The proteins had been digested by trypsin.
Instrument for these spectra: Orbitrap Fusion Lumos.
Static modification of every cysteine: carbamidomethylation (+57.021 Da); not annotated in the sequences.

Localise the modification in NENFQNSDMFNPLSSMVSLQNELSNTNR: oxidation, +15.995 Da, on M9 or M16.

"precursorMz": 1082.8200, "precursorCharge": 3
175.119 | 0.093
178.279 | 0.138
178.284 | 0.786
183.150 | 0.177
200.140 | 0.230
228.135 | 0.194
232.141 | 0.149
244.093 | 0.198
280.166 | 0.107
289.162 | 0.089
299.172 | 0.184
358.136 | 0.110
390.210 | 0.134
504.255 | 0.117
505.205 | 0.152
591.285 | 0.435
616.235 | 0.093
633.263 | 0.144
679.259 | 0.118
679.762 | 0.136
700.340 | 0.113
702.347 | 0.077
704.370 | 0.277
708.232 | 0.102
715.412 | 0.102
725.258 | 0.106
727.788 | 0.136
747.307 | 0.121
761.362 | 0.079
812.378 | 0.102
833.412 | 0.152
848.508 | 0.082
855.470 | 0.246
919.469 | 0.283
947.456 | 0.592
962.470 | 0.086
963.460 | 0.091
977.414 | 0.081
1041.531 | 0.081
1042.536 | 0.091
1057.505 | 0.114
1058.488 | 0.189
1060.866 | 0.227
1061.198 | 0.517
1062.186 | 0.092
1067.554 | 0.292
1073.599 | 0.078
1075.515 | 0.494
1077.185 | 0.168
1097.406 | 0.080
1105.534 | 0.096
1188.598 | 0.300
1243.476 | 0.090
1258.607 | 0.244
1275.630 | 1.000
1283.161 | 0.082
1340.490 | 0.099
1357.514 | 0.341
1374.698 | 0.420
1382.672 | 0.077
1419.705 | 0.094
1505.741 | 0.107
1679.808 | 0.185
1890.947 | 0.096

The fragment evidence, b_11 at 1357.514, y_13 at 1505.741 and y_15 at 1679.808, agrees with M9 but not with M16. Position of the modification: M9. Written out: NENFQNSDM(ox)FNPLSSMVSLQNELSNTNR.

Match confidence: very high
What each peak is: y_11 at 1275.63, y_8 at 947.46, y_9 at 1075.52, y_5 at 591.29, y_12 at 1374.70, b_11 at 1357.51, y_10 at 1188.60, y_6 at 704.37, y_11-NH3 at 1258.61, b_2 at 244.09, y_9-NH3 at 1058.49, y_15 at 1679.81, b_4 at 505.21, y_7 at 833.41, b_5 at 633.26, y_3 at 390.21, b_6 at 747.31, y_4 at 504.26, y_9-H2O at 1057.51, b_3 at 358.14, y_13 at 1505.74, b_11-NH3 at 1340.49, b_5-NH3 at 616.24, y_1 at 175.12, b_10 at 1243.48, y_2 at 289.16